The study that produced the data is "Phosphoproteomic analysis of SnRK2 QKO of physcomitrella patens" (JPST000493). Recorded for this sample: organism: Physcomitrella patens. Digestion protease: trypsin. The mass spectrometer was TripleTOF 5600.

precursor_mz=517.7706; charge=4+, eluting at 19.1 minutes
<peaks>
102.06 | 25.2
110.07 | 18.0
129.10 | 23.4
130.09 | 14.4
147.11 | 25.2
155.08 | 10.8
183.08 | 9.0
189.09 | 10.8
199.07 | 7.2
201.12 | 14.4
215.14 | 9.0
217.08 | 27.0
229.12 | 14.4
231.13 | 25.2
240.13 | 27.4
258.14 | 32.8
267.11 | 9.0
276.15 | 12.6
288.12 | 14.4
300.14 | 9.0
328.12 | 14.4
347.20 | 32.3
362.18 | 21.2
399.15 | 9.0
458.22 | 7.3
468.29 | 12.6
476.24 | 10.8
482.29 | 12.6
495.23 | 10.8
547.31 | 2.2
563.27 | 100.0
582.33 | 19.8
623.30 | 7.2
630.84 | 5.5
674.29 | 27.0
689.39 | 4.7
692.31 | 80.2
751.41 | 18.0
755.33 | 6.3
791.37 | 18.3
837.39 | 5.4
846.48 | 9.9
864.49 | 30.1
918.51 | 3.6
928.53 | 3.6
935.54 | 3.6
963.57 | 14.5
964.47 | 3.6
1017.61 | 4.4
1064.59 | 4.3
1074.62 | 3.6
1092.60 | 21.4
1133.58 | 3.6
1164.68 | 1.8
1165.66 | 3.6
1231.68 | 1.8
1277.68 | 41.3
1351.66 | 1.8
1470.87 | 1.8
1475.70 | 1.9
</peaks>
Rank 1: KKHELDIVEANVESEAEK (prob. 99%)
Mods: none; Calculated mass: 2067.0484 Da; Precursor mass error: +2.4 ppm; Explained intensity: 70%; Bonds covered: 13 of 17; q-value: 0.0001
Peak annotations: y1 = 147.11 | y2 = 276.15 | y3 = 347.20 | y4 = 476.24 | y5 = 563.27 | y6 = 692.31 | y7 = 791.37 | b2²⁺ = 129.10 | b6 = 751.41 | b7 = 864.49 | b8 = 963.57 | b8²⁺ = 482.29 | b9 = 1092.60 | b10²⁺ = 582.33 | b11 = 1277.68 | y1-NH3 = 130.09 | y2-H2O = 258.14 | y4-H2O = 458.22 | y6-H2O = 674.29 | b7-H2O = 846.48 | b9-H2O = 1074.62 | b11-NH3²⁺ = 630.84 | internal ES-CO = 189.09 | internal ES-H2O = 199.07 | internal ES = 217.08 | internal HE = 267.11 | internal HELD = 495.23 | immonium H = 110.07